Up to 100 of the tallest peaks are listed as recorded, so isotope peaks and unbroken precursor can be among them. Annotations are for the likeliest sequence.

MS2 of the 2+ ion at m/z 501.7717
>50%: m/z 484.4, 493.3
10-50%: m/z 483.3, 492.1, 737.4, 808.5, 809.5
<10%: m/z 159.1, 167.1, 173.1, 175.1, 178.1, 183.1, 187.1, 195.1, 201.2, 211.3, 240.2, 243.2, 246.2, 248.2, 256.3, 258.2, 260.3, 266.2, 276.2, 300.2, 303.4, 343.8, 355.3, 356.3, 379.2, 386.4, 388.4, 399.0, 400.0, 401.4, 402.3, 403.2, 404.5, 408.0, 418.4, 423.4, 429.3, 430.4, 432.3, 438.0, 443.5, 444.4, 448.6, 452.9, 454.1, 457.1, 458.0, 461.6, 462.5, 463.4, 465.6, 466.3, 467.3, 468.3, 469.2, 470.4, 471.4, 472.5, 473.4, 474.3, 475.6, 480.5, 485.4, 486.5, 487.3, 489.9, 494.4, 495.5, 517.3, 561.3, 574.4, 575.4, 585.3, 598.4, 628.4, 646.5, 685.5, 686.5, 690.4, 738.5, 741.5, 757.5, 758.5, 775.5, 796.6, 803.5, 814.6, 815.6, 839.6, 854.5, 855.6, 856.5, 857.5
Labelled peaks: b2 at 195.1, b3-H2O at 248.2, b3 at 266.2, b4 at 429.3, y5 at 517.3, y6 at 574.4, y7 at 737.4, y7 isotope at 738.5, y8 at 808.5, y8 isotope at 809.5, b9 at 856.5, b9 isotope at 857.5
Likeliest peptide: GHAYGVTAVK
Reliability: high
Modified residues: none | Formula: C45H71N13O13 | Bonds covered: 5 of 9 | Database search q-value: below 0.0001 | Precursor neutral mass: 1001.529 Da | Residues whose order the peaks leave open: G1-H2, V6-V9

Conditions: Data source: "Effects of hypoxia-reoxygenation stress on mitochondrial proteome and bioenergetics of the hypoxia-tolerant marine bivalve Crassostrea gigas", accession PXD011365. The specimen is from Magallana gigas. Conditions of this sample: material: gill mitochondria; extract: phosphoprotein-enriched mitochondrial proteins. Proteins were subjected to digestion with trypsin. Low-resolution MS/MS; allow 0.5 m/z on fragment masses.